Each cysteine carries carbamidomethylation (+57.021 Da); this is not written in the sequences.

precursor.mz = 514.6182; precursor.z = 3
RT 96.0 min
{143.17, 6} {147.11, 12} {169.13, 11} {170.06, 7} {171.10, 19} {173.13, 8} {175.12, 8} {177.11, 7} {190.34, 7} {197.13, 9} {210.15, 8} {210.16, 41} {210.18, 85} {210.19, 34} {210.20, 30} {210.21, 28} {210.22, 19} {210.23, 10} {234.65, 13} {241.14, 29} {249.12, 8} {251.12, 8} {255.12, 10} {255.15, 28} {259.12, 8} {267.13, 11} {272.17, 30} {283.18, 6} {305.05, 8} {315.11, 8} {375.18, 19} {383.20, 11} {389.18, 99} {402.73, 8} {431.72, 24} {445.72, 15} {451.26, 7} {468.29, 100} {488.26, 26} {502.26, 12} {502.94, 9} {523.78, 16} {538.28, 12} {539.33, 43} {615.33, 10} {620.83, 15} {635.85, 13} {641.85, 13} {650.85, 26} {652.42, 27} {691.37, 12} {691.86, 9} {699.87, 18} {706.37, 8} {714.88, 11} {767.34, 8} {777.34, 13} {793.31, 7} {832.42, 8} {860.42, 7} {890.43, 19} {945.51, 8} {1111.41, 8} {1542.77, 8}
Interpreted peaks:
| m/z | ion |
|---|---|
| 175.12 | y1 +R |
| 272.17 | y2 +P |
| 468.29 | y4 +PV |
| 234.65 | y4++ |
| 539.33 | y5 +A |
| 652.42 | y6 +L |
| 615.33 | y11++ |
| 650.85 | y12++ +A |
| 714.88 | y13++ +Q |
| 777.34 | b7 |
| 890.43 | b8 +L |
| 255.15 | y2-NH3 |
| 451.26 | y4-NH3 |
| 641.85 | y12-H2O++ |
| 706.37 | y13-NH3++ |
Matches:
* LQALSPELLAPVPR with a calcium ion in place of two protons (+37.947 Da) (unlocalised), 0.90
Source protein: Leucine-rich HEV glycoprotein (Lrg1, Q91XL1)
Residues: 97-110

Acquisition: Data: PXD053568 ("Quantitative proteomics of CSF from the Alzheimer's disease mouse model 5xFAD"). This one is from Mus musculus. 5 µL CSF digested with LysC/trypsin in ammonium bicarbonate with deoxycholate, reduced and alkylated, STAGE-tip C18 desalting; EASY-nLC 1000, 120 min gradient, Q Exactive HF, DDA and DIA; label-free quantification. Conditions of this sample: material: cerebrospinal fluid. The proteins had been digested by trypsin. Spectra were recorded on Q Exactive HF using HCD fragmentation.